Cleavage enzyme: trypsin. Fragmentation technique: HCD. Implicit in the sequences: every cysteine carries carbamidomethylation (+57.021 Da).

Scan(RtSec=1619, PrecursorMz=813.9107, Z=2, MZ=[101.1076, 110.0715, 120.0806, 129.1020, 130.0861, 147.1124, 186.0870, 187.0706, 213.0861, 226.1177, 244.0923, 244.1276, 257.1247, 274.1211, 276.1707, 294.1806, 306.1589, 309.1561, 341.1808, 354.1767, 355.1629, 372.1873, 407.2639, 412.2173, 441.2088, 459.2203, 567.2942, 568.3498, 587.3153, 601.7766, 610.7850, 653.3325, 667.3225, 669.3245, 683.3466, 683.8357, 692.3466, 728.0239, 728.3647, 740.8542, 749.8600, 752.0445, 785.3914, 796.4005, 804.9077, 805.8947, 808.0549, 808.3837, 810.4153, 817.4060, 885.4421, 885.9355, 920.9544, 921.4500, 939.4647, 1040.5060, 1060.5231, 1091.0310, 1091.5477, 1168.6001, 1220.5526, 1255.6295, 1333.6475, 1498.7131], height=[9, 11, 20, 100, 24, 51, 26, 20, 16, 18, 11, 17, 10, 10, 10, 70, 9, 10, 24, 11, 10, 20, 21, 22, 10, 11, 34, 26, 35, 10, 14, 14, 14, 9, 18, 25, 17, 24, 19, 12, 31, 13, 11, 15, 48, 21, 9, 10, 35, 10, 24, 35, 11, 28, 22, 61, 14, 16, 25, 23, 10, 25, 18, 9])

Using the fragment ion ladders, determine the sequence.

Precursor m/z 813.9107 at 2+ works out to 1625.807 Da neutral mass.

y series, C-terminal end first, starting from the mass of water plus a proton (19.018):
y1 147.1124: +128.0946 = K
y2 294.1806: +147.0682 = F
y3 407.2639: +113.0833 = L/I
y4 567.2942: +160.0303 = C(+57.02)
y ion 810.4153: +243.1211 = tentatively D + K, or R + S, order unknown
y ion 939.4647: +129.0494 = E
y ion 1040.5060: +101.0413 = T
y ion 1168.6001: +128.0941 = K
y ion 1255.6295: +87.0294 = S
y ion 1498.7131: +243.0836 = tentatively D + Q, or E + N, or G + W, order unknown
Gap from the last y ion to MH+: 128.10 = K

b-ion ladder, read starting at the N-terminus, from a single proton (1.007):
b2 244.1276: +243.1203 = tentatively D + K, or G + W, or R + S, order unknown
b3 372.1873: +128.0597 = Q
b4 459.2203: +87.0330 = S
b5 587.3153: +128.0950 = K
b7 817.4060: +230.0907 = tentatively E + T, or M + V, order unknown
b ion 1060.5231: +243.1171 = tentatively D + K, or G + W, or R + S, order unknown
b ion 1220.5526: +160.0295 = C(+57.02)
b ion 1333.6475: +113.0949 = L/I
Interval from the last b ion to the full peptide (MH+ less H2O): 275.16 = tentatively F + K, order unknown

The complement of y 1498.7131 lies 115.02 from b 244.1276: D

Together the steps give KDQSKTE[gap 243.1171]CLFK, with each open stretch written as its mass. Each L may be isoleucine.

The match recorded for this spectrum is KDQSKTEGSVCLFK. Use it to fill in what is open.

243.1171 = GSV (calculated 243.122)
Peptide mass: 1625.808 Da (calculated).

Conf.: very strong, 99%
Annotated peaks: a1 (101.1076) | immonium F (120.0806) | y1-H2O (129.1020) | y1-NH3 (130.0861) | y1 (147.1124) | internal-EG (187.0706) | b2-H2O (226.1177) | internal-DQ (244.0923) | b2 (244.1276) | internal-CL (274.1211) | y2-H2O (276.1707) | y2 (294.1806) | b3-H2O (354.1767) | b3-NH3 (355.1629) | b3 (372.1873) | y3 (407.2639) | b4-H2O (441.2088) | b4 (459.2203) | y4 (567.2942) | b5 (587.3153) | b11-H2O++ (601.7766) | b11++ (610.7850) | b12++ (667.3225) | y12-H2O++ (683.3466) | y12-NH3++ (683.8357) | y12++ (692.3466) | b13++ (740.8542) | y13++ (749.8600) | p-H2O++ (804.9077) | y7 (810.4153) | b7 (817.4060) | y8-H2O (921.4500) | y8 (939.4647) | y9 (1040.5060) | b10 (1060.5231) | y10 (1168.6001) | b11 (1220.5526) | y11 (1255.6295) | b12 (1333.6475) | y13 (1498.7131)